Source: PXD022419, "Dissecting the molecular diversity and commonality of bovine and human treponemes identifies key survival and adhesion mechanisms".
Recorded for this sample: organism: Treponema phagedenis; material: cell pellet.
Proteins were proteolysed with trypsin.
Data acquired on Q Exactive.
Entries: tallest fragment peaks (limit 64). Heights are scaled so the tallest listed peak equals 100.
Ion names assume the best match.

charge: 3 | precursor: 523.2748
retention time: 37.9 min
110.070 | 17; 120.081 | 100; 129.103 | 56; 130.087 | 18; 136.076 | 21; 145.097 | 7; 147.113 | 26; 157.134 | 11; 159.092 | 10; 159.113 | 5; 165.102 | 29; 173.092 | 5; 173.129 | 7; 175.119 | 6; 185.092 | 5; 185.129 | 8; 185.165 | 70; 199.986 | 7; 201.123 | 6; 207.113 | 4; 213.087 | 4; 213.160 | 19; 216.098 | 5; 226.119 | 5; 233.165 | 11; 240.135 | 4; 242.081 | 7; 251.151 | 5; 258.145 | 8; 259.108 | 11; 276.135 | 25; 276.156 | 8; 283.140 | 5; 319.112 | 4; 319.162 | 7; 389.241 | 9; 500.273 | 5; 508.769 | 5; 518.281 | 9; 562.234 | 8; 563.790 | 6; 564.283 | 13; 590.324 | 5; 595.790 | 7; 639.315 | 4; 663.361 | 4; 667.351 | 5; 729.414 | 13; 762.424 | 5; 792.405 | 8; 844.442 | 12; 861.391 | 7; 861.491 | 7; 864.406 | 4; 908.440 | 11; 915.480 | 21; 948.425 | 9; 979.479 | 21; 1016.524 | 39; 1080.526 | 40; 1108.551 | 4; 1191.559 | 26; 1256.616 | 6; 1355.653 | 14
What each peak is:
y1: 147.113
y2: 276.156
y3: 389.241
y4: 518.281
y7: 908.440
y8: 979.479
y9: 1080.526
y11: 1355.653
b2: 213.160
y1-18: 129.103
y1-17: 130.087
y2-18: 258.145
y4-18: 500.273
y6-64: 729.414
y7-64: 844.442
y8-64: 915.480
y9-64: 1016.524
y10-17: 1191.559
y10-18(2+): 595.790
a2: 185.165
internal TA-28: 145.097
internal TA: 173.092
internal FQ: 276.135
F immonium: 120.081
Leading candidate: VLFQTADM(ox)KELEK (near certain, 99%)
PTMs: oxidation on M8 | Molecular formula: C69H114N16O23S | Calculated monoisotopic mass: 1566.7963 Da | Precursor mass error: +4.0 ppm | Intensity explained: 65% | Protein match: Thioredoxin family protein (FUT82_06380, A0A0B7GQA7) | Protein positions: 62-74 | Neutral mass: 1566.803 Da